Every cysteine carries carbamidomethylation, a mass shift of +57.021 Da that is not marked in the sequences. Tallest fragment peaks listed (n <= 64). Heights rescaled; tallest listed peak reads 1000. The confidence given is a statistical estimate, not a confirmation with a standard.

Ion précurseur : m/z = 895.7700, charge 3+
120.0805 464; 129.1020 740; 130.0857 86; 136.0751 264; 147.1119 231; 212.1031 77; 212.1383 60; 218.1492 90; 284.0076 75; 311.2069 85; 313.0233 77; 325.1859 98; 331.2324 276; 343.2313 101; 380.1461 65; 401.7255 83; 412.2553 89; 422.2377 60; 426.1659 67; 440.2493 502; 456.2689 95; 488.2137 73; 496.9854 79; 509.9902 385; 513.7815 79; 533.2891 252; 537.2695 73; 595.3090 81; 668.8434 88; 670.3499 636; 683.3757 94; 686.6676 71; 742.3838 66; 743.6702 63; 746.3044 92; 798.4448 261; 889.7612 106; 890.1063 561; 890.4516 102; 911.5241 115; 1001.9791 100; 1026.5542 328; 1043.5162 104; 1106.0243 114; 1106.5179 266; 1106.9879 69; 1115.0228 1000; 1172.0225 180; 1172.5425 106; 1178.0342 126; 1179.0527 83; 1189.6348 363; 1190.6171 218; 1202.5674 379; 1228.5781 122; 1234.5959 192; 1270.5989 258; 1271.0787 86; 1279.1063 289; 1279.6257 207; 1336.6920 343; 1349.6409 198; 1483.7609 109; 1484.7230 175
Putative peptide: KTLNPEFNEEFFYDIKHSDLAK
Match confidence: 0.90
Next best: none close
Modified residues: none; Monoisotopic mass: 2684.3122 Da; Explained intensity: 79%; Protein match: Rabphilin-3A (RPH3A, Q9Y2J0); Position in protein: 611-632; Taxon: Homo sapiens
Fragment ions: [(120.08, "Imm-F"), (129.10, "y1-H2O"), (130.09, "y1-NH3"), (136.08, "Imm-Y"), (147.11, "y1"), (212.10, "int(NP)"), (212.14, "b2-H2O"), (218.15, "y2"), (325.19, "int(LNP)"), (331.23, "y3"), (343.23, "b3"), (426.17, "int(FYD)"), (440.25, "b4-NH3"), (456.27, "y8²⁺"), (488.21, "int(NPEF)"), (513.78, "y9²⁺"), (533.29, "y5"), (537.27, "b9²⁺"), (595.31, "y10²⁺"), (668.84, "y11²⁺"), (670.35, "y6"), (683.38, "b6"), (742.38, "y12²⁺"), (798.44, "y7"), (889.76, "parent-H2O³⁺"), (890.11, "parent-NH3³⁺"), (911.52, "y8"), (1001.98, "y16²⁺"), (1026.55, "y9"), (1106.02, "y18-H2O²⁺"), (1106.52, "y18-NH3²⁺"), (1115.02, "y18²⁺"), (1178.03, "b19²⁺"), (1189.63, "y10"), (1202.57, "b10"), (1228.58, "y20²⁺"), (1234.60, "b20²⁺"), (1270.60, "y21-NH3²⁺"), (1279.11, "y21²⁺"), (1336.69, "y11"), (1349.64, "b11"), (1483.76, "y12")]

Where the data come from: Sample origin: Homo sapiens. Peptides were produced with trypsin as the protease. Method used for fragmentation: HCD.